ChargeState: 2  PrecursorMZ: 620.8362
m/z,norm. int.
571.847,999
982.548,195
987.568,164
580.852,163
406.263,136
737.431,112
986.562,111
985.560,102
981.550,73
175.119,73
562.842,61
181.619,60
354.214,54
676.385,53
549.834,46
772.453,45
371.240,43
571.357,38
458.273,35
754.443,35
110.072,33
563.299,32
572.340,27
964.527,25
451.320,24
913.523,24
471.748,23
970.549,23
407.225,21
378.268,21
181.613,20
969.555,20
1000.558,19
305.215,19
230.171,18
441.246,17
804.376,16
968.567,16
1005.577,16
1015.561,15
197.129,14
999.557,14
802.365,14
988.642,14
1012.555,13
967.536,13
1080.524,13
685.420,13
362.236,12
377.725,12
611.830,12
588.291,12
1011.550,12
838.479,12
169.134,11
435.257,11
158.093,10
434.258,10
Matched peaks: {"y1 +R": 175.119, "y3 +PV": 371.240, "y4 +S": 458.273, "y5 +I": 571.357, "b1 +[TMTpro]-T": 406.263, "y1-NH3": 158.093, "y3-NH3": 354.214, "y4-NH3": 441.246, "y7-H3PO4": 737.431, "b3-H3PO4": 572.340, "b4-H3PO4": 685.420, "b5-H3PO4": 772.453, "b7-H3PO4": 968.567, "a1": 378.268, "p-H3PO4^2": 571.847, "p-H2O^2": 611.830, "internal PV-CO": 169.134, "internal PV": 197.129, "tag ion": 305.215}
Proposed sequence: [TMTpro]-TPS[Phospho]ISPVR
Probability correct: 0.98
Mods: a TMTpro tag on the N-terminus and phosphorylation on S3 | Monoisotopic mass: 1239.6549 Da | Precursor error: +2.4 ppm | Intensity explained: 52% | Cleavages seen: 5 of 7 | Precursor neutral mass: 1239.658 Da

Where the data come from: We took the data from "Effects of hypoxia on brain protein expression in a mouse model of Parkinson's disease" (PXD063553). The biological material was derived from Mus musculus. Sample details: strain: C57BL/6J; material: substantia nigra; extract: phosphopeptide enrichment (Fe-NTA); method: TMTpro multiplex, Orbitrap LC-MS/MS; mixed conditions: alpha-synuclein monomer or preformed fibril injection, normoxia (21% oxygen) or hypoxia (11% oxygen). The digestion used trypsin. Fragmented using HCD.